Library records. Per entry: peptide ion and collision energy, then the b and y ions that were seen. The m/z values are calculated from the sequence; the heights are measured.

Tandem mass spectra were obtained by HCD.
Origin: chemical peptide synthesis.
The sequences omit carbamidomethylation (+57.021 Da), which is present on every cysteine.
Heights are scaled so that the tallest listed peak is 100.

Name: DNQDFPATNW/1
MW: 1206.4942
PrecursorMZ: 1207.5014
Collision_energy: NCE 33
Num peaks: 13
205.097 4 y1
230.077 9 b2
319.140 17 y2
358.136 17 b3
420.188 16 y3
473.163 38 b4
491.225 3 y4
588.278 100 y5
620.231 11 b5
735.346 11 y6
788.321 2 b7
889.369 2 b8
1003.412 1 b9

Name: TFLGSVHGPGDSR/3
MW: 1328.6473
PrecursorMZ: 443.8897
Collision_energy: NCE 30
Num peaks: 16
175.119 9 y1
249.123 39 b2
262.151 78 y2
266.130 2 y5 2+
363.170 48 y7 2+
412.704 7 y8 2+
434.199 2 y4
456.220 10 y9 2+
477.246 2 b10 2+
484.731 53 y10 2+
531.252 24 y5
541.273 100 y11 2+
588.274 72 y6
614.807 10 y12 2+
725.333 31 y7
968.454 4 y10

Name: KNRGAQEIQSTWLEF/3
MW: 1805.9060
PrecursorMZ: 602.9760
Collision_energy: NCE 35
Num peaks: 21
166.086 100 y1
295.129 6 y2
328.185 1 b6 2+
392.707 4 b7 2+
399.246 1 b3
408.213 1 y3
449.249 7 b8 2+
513.278 10 b9 2+
527.305 2 b5
556.794 6 b10 2+
607.318 20 b11 2+
655.363 5 b6
700.357 16 b12 2+
756.900 6 b13 2+
784.406 7 b7
821.421 3 b14 2+
897.490 6 b8
1025.549 4 b9
1112.581 1 b10
1213.628 2 b11
1399.708 1 b12

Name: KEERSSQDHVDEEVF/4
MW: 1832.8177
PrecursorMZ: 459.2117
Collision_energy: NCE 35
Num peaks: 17
166.086 100 y1
258.145 2 b2
265.155 1 y2
366.504 1 b9 3+
387.187 1 b3
437.869 17 b11 3+
480.723 4 b8 2+
480.883 11 b12 3+
523.897 3 b13 3+
543.289 1 b4
549.252 24 b9 2+
598.786 11 b10 2+
656.300 23 b11 2+
720.821 15 b12 2+
785.342 11 b13 2+
960.438 4 b8
1097.497 2 b9

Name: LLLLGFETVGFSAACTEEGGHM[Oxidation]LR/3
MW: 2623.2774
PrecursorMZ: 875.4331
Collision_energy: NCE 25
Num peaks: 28
175.119 5 y1
227.175 80 b2
288.203 3 y2
340.259 80 b3
435.238 3 y3
453.344 10 b4
510.365 5 b5
572.297 3 y4
629.319 3 y5
657.433 5 b6
686.340 7 y6
717.809 11 y13 2+
791.343 8 y14 2+
815.383 5 y7
819.854 46 y15 2+
869.388 28 y16 2+
919.912 26 y17 2+
944.425 4 y8
984.433 31 y18 2+
1045.473 6 y9
1057.967 24 y19 2+
1086.478 100 y20 2+
1143.020 33 y21 2+
1199.562 21 y22 2+
1205.504 5 y10
1276.541 6 y11
1434.610 4 y13
1638.700 4 y15

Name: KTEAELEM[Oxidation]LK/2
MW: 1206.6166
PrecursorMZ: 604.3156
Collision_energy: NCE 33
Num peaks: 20
147.113 32 y1
230.150 22 b2
260.197 20 y2
359.193 9 b3
401.203 1 b7 2+
407.232 27 y3
430.230 7 b4
474.721 2 b8 2+
531.263 3 b9 2+
536.275 22 y4
559.272 11 b5
649.359 32 y5
672.356 12 b6
778.401 25 y6
801.399 19 b7
849.439 47 y7
948.434 13 b8
978.481 68 y8
1061.518 24 b9
1079.529 100 y9

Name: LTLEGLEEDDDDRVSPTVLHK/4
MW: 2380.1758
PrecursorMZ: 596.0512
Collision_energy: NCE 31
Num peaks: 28
147.113 14 y1
215.139 100 b2
261.157 2 y7 3+
284.172 44 y2
328.223 4 b3
347.716 19 y6 2+
391.232 4 y7 2+
397.256 23 y3
457.266 8 b4
499.583 3 y13 3+
514.287 23 b5
518.817 9 y9 2+
576.330 30 y10 2+
597.372 9 y5
627.371 11 b6
633.844 28 y11 2+
685.327 6 y18 3+
691.357 45 y12 2+
694.425 35 y6
748.871 92 y13 2+
751.336 3 b13 2+
756.414 4 b7
781.457 9 y7
813.392 96 y14 2+
877.913 81 y15 2+
934.455 9 y16 2+
962.966 45 y17 2+
1027.487 25 y18 2+

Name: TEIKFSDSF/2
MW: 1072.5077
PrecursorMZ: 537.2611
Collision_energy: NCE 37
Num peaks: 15
166.086 100 y1
231.098 76 b2
253.118 25 y2
344.182 7 b3
368.145 3 y3
455.177 2 y4
472.277 2 b4
602.246 4 y5
619.345 8 b5
706.377 5 b6
730.341 22 y6
821.404 7 b7
843.425 16 y7
908.436 2 b8
972.467 2 y8

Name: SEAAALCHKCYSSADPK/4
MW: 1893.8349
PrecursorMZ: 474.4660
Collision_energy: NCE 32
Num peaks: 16
147.113 18 y1
217.082 28 b2
244.166 100 y2
288.119 5 b3
359.193 1 y3
430.230 1 y4
517.262 2 y5
560.261 1 y15 3+
596.774 1 y10 2+
604.294 2 y6
676.790 3 y11 2+
733.332 2 y12 2+
767.357 1 y7
768.850 4 y13 2+
804.369 1 y14 2+
1055.483 1 y9

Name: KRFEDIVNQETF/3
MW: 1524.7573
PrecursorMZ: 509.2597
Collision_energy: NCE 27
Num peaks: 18
166.086 100 y1
267.134 59 y2
281.161 1 b4 2+
285.203 1 b2
338.674 13 b5 2+
395.216 14 b6 2+
432.272 1 b3
444.751 16 b7 2+
501.772 22 b8 2+
561.314 4 b4
565.801 58 b9 2+
630.323 74 b10 2+
676.341 15 b5
680.846 32 b11 2+
789.425 14 b6
888.494 23 b7
1002.537 11 b8
1130.595 3 b9

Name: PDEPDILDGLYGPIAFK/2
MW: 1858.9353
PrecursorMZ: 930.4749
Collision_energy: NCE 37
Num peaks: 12
147.113 18 y1
213.087 100 b2
294.181 21 y2
342.130 47 b3
365.218 24 y3
554.209 19 b5
575.355 19 y5
632.377 35 y6
667.293 7 b6
795.440 18 y7
965.545 14 y9
1080.572 10 y10

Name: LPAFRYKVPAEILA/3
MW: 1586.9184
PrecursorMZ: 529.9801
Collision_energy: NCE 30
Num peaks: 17
203.139 33 y2
211.144 6 b2
282.181 3 b3
429.250 1 b4
488.292 3 b8 2+
516.303 2 y5
536.819 2 b9 2+
572.337 4 b10 2+
585.351 2 b5
636.859 100 b11 2+
689.398 2 y12 2+
693.401 86 b12 2+
737.924 6 y13 2+
749.943 3 b13 2+
876.509 3 b7
975.577 13 b8
1272.710 2 b11

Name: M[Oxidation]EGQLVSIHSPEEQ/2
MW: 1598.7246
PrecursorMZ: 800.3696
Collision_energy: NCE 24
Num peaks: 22
147.076 41 y1
276.119 9 y2
277.085 35 b2
334.107 16 b3
462.165 34 b4
502.214 33 y4
575.249 37 b5
589.246 13 y5
662.814 9 b12 2+
674.318 25 b6
726.305 36 y6
726.852 10 y13 2+
727.335 43 b13 2+
839.389 13 y7
926.421 100 y8
1011.493 14 b9
1025.490 59 y9
1098.525 12 b10
1138.574 35 y10
1323.654 30 y12
1324.620 29 b12
1453.663 20 b13